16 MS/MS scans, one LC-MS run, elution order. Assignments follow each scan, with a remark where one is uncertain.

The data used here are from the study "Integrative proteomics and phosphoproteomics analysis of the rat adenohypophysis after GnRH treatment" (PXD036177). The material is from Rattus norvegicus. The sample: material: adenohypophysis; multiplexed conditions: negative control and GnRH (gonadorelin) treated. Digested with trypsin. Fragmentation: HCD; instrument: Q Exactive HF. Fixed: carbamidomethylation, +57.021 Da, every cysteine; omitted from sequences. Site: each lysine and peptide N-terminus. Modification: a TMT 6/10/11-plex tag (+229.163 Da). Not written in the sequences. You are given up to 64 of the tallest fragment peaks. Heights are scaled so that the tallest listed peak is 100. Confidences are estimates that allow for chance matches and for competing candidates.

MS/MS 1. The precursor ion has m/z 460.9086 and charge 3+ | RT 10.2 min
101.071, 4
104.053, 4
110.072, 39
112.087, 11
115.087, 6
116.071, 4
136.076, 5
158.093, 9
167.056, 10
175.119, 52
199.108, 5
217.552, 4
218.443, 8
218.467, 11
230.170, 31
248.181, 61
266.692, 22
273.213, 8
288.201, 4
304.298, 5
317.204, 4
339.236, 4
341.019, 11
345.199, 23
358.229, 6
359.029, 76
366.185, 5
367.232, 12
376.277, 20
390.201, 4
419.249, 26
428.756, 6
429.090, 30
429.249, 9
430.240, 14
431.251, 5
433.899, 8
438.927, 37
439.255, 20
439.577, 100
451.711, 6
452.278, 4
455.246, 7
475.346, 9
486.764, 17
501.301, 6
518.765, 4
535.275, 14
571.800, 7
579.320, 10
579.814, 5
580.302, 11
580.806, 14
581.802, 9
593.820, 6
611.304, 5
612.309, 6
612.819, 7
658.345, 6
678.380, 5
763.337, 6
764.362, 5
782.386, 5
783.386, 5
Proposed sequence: no peptide assigned

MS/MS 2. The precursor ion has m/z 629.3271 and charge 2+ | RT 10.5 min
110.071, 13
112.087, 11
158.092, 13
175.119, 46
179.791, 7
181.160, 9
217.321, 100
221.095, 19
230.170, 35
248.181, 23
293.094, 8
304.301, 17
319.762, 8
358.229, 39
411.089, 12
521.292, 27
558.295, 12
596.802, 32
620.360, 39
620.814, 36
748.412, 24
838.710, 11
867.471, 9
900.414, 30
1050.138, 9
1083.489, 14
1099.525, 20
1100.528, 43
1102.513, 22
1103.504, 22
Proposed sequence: no reliable match

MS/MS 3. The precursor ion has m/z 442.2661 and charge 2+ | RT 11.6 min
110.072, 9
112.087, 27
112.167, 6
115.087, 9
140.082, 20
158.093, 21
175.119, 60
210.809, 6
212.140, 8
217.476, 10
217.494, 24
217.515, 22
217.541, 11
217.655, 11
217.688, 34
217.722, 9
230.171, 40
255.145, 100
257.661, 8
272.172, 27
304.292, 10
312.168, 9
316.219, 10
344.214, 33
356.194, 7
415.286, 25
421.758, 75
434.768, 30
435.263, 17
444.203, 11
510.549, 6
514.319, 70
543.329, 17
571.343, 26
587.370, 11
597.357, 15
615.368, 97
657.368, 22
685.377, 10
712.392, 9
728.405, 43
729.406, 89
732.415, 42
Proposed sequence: unidentified

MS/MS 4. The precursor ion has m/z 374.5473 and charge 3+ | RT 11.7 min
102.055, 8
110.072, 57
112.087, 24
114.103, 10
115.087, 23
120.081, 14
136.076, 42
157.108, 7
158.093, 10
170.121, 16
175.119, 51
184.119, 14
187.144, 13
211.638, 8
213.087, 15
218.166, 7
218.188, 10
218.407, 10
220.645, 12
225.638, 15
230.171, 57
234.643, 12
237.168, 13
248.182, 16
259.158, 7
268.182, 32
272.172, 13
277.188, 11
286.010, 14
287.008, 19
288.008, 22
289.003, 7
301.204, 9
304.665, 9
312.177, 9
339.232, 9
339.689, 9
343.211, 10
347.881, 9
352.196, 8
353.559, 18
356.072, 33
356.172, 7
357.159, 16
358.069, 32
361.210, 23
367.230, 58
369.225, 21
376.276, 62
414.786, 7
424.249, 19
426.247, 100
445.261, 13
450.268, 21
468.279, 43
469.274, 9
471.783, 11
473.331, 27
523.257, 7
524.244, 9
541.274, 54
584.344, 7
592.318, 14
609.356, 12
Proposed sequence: unknown

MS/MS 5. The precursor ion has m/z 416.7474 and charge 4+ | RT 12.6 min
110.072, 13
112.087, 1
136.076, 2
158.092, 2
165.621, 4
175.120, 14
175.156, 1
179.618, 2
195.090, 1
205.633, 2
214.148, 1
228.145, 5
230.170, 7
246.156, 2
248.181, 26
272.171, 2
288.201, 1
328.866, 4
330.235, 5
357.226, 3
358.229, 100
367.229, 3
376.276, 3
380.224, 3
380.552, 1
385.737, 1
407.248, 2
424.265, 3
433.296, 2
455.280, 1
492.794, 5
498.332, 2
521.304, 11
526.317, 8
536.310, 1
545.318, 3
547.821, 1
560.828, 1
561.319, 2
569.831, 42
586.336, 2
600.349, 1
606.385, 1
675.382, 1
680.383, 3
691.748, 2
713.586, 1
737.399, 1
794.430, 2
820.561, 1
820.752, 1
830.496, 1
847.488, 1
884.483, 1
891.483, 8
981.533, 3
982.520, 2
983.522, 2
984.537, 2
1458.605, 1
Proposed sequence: no peptide assigned

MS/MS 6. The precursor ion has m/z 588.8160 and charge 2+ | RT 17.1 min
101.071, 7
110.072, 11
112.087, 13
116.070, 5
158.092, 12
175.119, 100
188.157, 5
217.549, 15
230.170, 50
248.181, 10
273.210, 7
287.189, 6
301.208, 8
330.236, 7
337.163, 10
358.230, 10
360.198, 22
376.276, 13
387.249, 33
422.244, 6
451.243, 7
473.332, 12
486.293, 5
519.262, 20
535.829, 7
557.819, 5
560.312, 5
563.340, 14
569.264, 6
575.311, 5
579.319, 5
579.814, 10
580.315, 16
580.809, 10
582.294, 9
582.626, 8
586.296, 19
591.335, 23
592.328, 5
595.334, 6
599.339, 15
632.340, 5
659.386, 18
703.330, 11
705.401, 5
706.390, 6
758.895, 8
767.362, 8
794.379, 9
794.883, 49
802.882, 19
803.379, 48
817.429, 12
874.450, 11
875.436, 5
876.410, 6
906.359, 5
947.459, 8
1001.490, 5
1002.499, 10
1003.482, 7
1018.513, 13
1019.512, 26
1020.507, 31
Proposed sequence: none found

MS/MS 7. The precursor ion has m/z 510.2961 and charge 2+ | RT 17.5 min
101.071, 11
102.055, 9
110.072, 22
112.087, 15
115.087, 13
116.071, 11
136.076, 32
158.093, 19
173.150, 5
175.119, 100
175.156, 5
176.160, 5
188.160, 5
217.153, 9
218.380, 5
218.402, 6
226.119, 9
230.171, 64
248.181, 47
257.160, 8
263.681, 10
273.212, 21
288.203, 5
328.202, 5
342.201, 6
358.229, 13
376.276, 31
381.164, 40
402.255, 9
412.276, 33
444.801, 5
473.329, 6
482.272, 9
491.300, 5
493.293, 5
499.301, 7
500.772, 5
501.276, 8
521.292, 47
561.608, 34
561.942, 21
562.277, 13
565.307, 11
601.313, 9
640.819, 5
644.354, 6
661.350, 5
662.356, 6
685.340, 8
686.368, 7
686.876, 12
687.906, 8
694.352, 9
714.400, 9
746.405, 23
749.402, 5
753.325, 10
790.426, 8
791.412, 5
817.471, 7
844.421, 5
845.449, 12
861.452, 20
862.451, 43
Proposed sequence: GAYPQVR - weak, 50%
Interpreted peaks:
mz,ion
175.119,y1
230.171,intact tag
521.292,b3
136.076,Imm-Y
746.405,b5
158.093,y1-NH3
112.087,Imm-R-NH3
358.229,b2
101.071,Imm-Q
482.272,y4-NH3
257.160,y2-NH3
499.301,y4
662.356,y5
493.293,a3

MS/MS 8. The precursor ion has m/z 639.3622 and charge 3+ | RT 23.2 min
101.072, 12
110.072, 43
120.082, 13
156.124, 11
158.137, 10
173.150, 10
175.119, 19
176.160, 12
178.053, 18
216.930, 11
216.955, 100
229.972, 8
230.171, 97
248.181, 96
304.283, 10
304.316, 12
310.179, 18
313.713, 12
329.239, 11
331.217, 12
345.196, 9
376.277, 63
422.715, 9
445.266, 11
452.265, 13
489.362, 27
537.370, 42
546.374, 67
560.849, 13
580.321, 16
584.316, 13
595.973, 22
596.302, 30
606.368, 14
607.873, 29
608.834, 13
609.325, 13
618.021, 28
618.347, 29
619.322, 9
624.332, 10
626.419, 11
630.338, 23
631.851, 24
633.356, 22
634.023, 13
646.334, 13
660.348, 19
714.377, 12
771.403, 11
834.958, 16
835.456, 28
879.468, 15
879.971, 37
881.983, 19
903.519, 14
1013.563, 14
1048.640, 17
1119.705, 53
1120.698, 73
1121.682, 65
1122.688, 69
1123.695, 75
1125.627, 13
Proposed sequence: unassigned

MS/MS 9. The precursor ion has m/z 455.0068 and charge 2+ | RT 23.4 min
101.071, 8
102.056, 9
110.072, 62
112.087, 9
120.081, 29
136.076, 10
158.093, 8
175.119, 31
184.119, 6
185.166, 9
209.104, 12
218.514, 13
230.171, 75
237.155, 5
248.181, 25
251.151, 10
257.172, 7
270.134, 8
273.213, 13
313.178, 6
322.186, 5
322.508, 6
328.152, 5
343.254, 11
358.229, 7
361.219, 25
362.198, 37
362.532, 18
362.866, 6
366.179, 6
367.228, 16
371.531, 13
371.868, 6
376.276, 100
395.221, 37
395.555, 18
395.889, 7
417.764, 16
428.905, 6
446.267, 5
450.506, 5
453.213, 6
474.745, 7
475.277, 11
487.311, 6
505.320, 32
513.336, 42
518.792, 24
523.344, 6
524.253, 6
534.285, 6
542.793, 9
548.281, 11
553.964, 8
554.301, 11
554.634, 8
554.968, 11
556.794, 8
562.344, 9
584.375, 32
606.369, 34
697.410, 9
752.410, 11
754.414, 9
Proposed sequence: unidentified

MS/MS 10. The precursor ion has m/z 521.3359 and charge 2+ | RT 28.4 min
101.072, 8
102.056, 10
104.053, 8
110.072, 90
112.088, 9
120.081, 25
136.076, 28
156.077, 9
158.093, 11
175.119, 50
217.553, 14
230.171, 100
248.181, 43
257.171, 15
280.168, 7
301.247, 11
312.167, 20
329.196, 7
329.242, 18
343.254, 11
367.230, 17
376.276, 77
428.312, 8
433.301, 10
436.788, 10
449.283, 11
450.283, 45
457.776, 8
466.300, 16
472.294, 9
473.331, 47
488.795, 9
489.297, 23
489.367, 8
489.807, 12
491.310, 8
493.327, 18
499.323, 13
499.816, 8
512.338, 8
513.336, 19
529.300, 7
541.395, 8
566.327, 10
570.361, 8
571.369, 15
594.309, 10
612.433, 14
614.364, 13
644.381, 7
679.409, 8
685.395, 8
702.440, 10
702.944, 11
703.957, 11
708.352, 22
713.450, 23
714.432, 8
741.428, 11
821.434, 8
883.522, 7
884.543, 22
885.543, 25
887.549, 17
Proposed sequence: VVIATPGR - moderate, 70%
Interpreted peaks:
mz,ion
230.171,intact tag
175.119,y1
312.167,y3-NH3
329.242,b1
612.433,b4
614.364,y6
301.247,a1
158.093,y1-NH3
112.088,Imm-R-NH3
428.312,b2
512.338,precursor-H2O++
541.395,b3
329.196,y3

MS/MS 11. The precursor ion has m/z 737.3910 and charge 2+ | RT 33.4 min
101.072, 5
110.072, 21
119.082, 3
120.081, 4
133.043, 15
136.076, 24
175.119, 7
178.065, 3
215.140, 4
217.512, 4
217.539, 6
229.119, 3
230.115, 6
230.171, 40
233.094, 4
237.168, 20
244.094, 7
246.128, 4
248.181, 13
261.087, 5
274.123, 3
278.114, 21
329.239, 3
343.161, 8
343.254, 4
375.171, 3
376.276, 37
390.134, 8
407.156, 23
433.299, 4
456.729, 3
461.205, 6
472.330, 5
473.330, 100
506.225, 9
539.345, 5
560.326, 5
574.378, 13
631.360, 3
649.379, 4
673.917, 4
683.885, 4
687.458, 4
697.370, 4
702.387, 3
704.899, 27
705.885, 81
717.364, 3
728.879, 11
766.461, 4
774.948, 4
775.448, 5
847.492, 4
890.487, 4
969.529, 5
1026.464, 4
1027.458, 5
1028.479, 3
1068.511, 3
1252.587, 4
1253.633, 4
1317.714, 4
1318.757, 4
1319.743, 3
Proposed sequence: no reliable match

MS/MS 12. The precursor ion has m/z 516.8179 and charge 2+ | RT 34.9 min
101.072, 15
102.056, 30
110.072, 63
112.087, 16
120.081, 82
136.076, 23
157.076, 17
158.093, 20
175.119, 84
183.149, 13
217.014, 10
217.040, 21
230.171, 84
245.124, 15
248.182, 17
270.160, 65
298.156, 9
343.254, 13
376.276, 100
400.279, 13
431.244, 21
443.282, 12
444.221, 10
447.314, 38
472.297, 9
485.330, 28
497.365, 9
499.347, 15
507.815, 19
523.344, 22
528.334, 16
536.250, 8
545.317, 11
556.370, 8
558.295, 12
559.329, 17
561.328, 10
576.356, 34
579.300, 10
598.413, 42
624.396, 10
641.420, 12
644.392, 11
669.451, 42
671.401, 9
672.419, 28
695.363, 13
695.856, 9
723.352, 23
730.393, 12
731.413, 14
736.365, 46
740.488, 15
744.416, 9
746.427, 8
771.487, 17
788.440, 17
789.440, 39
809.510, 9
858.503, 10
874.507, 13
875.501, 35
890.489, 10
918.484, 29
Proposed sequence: LESLVSR - moderate, 70%
Interpreted peaks:
mz,ion
175.119,y1
230.171,intact tag
102.056,Imm-E
672.419,b4
158.093,y1-NH3
507.815,precursor-H2O++
559.329,b3
771.487,b5
112.087,Imm-R-NH3
245.124,y2-NH3
343.254,b1
561.328,y5
858.503,b6
472.297,b2

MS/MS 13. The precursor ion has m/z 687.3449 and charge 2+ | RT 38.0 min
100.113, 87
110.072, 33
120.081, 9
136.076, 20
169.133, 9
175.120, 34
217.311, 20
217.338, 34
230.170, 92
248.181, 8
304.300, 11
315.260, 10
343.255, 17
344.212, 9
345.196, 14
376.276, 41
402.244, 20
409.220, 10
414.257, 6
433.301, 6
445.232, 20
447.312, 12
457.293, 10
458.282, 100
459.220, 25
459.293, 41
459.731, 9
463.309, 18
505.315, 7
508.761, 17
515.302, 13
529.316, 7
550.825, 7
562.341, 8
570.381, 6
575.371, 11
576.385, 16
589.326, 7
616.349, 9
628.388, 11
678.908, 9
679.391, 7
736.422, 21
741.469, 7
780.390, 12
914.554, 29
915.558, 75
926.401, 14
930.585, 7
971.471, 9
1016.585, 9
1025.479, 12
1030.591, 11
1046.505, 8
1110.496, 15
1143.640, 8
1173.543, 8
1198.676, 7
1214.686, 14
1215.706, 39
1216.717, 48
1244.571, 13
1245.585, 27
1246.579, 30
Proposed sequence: unidentified

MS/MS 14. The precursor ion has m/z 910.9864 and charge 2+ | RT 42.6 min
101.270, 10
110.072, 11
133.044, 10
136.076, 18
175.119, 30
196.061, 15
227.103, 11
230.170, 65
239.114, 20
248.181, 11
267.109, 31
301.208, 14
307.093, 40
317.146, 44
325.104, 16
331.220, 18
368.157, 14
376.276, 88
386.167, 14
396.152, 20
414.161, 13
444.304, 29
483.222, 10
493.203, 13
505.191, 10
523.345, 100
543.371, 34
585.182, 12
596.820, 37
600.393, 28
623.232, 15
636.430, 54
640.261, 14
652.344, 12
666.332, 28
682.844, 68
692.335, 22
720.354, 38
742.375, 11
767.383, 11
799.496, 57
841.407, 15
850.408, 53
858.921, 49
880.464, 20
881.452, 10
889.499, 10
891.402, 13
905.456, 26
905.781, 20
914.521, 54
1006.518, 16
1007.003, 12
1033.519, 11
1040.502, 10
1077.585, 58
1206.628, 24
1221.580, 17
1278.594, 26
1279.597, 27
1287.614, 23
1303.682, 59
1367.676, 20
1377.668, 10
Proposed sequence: TLVGPPPPSYTCFR - moderate, 70%
Interpreted peaks:
mz,ion
230.170,intact tag
543.371,b3
175.119,y1
444.304,b2
600.393,b4
1279.597,y11 13C
1278.594,y11
331.220,b1
136.076,Imm-Y
1221.580,y10
1377.668,y12
133.044,Imm-C(cam)
Likely interfering peptide: ASYDTLCVLDGDKDSINCAR (3+), giving b4 666.332, b5 767.383, b6 880.464, b7 1040.502, b10 1367.676

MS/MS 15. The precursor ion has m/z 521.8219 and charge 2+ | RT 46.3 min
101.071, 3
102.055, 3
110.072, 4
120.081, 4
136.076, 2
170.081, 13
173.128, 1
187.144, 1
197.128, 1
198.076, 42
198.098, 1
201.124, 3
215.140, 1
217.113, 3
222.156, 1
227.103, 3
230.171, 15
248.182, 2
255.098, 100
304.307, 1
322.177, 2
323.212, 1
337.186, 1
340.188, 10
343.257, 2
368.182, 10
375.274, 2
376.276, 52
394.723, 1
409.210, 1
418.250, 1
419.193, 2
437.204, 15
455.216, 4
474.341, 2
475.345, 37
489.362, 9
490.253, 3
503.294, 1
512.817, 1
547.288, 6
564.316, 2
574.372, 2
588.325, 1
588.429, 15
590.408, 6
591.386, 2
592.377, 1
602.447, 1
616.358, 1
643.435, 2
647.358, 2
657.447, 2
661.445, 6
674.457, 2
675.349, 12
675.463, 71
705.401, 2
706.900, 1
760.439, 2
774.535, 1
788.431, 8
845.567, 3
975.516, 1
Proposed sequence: unknown

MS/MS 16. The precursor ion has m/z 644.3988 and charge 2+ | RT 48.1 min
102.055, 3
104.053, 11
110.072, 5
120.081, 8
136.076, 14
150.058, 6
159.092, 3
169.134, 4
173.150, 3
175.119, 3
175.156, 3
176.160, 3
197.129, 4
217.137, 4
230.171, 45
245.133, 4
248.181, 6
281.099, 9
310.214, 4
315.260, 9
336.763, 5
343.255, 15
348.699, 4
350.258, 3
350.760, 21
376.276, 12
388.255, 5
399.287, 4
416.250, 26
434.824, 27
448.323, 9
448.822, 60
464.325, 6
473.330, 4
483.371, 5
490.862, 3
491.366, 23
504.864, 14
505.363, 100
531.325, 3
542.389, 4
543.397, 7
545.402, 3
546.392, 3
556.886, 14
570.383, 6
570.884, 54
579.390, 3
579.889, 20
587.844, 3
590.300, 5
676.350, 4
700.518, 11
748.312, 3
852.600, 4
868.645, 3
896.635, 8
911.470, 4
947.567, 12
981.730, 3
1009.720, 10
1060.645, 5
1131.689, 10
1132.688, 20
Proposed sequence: none found